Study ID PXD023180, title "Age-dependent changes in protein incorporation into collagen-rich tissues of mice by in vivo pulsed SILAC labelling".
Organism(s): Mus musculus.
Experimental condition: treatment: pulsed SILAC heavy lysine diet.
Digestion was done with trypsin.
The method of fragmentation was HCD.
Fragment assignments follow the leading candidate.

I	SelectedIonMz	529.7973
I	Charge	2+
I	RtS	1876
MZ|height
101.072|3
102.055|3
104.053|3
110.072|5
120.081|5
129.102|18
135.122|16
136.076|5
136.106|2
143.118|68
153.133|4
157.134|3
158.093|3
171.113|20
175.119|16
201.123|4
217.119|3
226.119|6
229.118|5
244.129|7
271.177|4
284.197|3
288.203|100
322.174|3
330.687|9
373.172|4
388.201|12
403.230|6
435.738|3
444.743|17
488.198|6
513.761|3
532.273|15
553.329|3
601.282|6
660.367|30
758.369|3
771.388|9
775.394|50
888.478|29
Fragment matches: [(175.119, "y1 +R"), (288.203, "y2 +L"), (403.230, "y3 +D"), (532.273, "y4 +E"), (660.367, "y5 +K"), (330.687, "y5++"), (775.394, "y6 +D"), (388.201, "y6++"), (888.478, "y7 +I"), (444.743, "y7++"), (171.113, "b2 +GI"), (284.197, "b3 +I"), (771.388, "b7"), (158.093, "y1-NH3"), (271.177, "y2-NH3"), (322.174, "y5-NH3++"), (758.369, "y6-NH3"), (435.738, "y7-H2O++"), (143.118, "a2"), (201.123, "internal-ID-CO"), (229.118, "internal-ID"), (244.129, "internal-DK"), (373.172, "internal-DKE"), (488.198, "internal-DKED"), (102.055, "immonium E")]
Rank 1: GIIDKEDLR
How sure: 99%
Modifications: none
Elemental formula: C45H79N13O16
Theoretical neutral mass: 1057.5768 Da
Cleavages seen: 7 of 8
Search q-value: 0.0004
Neutral mass: 1057.580 Da
Order taken from the database: G1-I2